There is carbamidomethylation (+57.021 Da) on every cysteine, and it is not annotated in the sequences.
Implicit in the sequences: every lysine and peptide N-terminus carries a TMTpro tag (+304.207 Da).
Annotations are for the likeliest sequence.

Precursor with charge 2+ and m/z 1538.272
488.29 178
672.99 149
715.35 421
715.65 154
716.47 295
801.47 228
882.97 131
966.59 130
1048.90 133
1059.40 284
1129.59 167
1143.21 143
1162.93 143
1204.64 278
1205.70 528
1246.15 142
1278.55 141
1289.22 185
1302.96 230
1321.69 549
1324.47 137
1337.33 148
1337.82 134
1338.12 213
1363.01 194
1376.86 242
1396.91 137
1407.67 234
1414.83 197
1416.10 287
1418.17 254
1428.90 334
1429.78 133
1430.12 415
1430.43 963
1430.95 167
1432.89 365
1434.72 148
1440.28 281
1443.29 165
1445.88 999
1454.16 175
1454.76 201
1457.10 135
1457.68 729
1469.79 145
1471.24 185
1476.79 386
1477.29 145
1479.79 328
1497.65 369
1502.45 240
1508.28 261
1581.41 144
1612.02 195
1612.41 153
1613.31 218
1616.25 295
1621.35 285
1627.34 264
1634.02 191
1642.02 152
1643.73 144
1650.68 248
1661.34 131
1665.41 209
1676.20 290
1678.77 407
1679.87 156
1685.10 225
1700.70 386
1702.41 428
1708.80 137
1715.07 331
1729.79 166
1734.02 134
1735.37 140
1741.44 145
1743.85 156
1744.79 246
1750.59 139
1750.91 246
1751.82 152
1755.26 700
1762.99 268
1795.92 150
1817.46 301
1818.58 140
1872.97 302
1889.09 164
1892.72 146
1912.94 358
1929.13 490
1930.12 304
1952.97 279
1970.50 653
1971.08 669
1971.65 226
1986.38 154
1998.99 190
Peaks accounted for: 1376.86 = y11 | 1743.85 = y14 | 1929.13 = y16 | 715.35 = b4 | 1479.79 = b11 | 966.59 = b7-H2O | 1129.59 = b8-H2O | 1204.64 = y9 or b9 | 1930.12 = y16 isotope
Possible sequences:
  VPVDPATYGQFYGGDSYIILYNYR	0.90
Modified residues: only the fixed ones
Calculated mass: 3074.5350 Da
Matched intensity: 10%
Cleavages seen: 5 of 23
Observed mass: 3074.529 Da
Order taken from the database: V1-D4, P5-Y8, G9-Q10, Y12-G13, G14-R24

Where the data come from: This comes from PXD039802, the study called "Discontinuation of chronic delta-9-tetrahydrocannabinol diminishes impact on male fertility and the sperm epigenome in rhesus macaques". Taxonomy: Macaca mulatta. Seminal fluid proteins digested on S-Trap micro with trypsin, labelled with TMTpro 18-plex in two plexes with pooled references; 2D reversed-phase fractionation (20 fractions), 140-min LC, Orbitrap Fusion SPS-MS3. Enzyme used for proteolysis: trypsin. The spectra were recorded on Orbitrap Fusion. Fragment tolerance: 0.5 m/z.